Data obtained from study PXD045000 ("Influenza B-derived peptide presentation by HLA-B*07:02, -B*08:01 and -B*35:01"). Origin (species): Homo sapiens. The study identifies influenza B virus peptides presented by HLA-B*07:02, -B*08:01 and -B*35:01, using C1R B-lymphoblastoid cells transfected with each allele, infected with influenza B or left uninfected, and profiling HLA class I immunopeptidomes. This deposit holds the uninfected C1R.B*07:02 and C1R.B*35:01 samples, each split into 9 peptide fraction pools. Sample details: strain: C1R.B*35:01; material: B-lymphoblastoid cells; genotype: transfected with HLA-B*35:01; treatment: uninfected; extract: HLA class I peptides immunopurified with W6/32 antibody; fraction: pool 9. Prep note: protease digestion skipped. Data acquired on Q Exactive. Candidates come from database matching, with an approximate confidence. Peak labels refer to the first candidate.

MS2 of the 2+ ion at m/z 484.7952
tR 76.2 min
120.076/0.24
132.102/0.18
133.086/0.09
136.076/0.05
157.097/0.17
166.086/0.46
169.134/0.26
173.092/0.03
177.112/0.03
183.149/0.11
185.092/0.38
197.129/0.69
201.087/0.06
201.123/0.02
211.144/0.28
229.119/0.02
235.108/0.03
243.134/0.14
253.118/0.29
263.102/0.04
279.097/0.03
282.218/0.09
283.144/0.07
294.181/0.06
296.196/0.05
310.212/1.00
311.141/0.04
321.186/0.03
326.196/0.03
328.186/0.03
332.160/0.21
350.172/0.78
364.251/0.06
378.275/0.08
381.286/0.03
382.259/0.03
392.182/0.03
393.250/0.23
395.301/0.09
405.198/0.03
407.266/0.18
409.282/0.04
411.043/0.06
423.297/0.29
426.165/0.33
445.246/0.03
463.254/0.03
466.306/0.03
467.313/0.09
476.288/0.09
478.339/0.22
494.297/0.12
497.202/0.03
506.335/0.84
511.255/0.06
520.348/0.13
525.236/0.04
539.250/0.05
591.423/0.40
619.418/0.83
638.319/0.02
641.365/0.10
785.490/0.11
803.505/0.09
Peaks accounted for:
166.09 → y1 +F
253.12 → y2 +S
350.17 → y3 +P
463.25 → y4 +I
211.14 → b2 +LP
310.21 → b3 +V
407.27 → b4 +P
506.34 → b5 +V
619.42 → b6 +I
803.51 → b8 +PS
235.11 → y2-H2O
332.16 → y3-H2O
445.25 → y4-H2O
641.37 → y6-H2O
785.49 → b8-H2O
183.15 → a2
282.22 → a3
478.34 → a5
591.42 → a6
157.10 → PS-CO internal
169.13 → PV-CO internal
185.09 → PS internal
197.13 → PV internal
294.18 → PVP internal
296.20 → VPV internal
393.25 → PVPV internal
409.28 → VPVI internal
494.30 → PVIPS internal
Peptide call: LPVPVIPSF
Match probability: 99%
Cleavages seen: 7 of 8 | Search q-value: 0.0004 | Species: Homo sapiens | Observed mass: 967.576 Da